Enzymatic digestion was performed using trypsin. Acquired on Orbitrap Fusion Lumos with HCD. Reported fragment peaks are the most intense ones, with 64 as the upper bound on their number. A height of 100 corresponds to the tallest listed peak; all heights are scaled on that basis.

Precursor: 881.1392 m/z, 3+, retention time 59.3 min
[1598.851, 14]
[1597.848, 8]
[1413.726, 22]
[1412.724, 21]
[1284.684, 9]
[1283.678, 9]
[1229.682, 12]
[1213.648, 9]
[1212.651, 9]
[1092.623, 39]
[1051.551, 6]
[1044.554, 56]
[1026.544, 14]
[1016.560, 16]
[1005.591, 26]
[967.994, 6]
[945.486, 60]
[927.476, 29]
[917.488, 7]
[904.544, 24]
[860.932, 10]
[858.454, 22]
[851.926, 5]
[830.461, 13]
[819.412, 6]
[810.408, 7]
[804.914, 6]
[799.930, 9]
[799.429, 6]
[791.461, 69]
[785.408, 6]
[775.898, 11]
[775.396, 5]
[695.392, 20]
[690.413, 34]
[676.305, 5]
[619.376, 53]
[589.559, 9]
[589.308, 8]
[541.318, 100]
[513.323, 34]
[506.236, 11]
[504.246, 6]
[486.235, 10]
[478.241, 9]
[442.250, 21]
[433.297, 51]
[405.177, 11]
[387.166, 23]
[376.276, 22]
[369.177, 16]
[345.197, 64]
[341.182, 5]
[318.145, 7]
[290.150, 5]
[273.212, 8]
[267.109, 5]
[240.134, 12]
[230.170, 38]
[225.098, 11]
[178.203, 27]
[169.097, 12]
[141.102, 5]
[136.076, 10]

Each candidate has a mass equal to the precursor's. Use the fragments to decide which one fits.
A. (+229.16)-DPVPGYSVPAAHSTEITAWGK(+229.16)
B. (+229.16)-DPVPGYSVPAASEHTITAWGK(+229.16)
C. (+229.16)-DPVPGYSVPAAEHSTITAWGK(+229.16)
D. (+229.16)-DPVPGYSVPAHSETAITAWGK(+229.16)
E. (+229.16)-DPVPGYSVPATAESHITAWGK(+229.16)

Option C.

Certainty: 0.99
Assigned peaks: 136.076 is imm. Y | 141.102 is internal PA-CO | 169.097 is internal PA | 225.098 is internal HS | 230.170 is tag ion | 240.134 is internal PAA | 267.109 is internal EH | 318.145 is internal PGY | 345.197 is b1 | 369.177 is internal PAAE | 376.276 is y1 | 405.177 is internal PGYS | 433.297 is y2 | 442.250 is b2 | 504.246 is internal PGYSV | 506.236 is internal PAAEH | 513.323 is a3 | 541.318 is b3 | 619.376 is y3 | 690.413 is y4 | 695.392 is b5 | 775.396 is b13 2+ | 791.461 is y5 | 799.429 is y13 2+ | 799.930 is y13 2+ iso1 | 830.461 is a6 | 858.454 is b6 | 904.544 is y6 | 917.488 is a7 | 927.476 is b7-H2O | 945.486 is b7 | 1005.591 is y7 | 1016.560 is a8 | 1026.544 is b8-H2O | 1044.554 is b8 | 1092.623 is y8 | 1212.651 is b10 | 1213.648 is b10 iso1 | 1229.682 is y9 | 1283.678 is b11 | 1284.684 is b11 iso1 | 1412.724 is b12 | 1413.726 is b12 iso1 | 1597.848 is y13 | 1598.851 is y13 iso1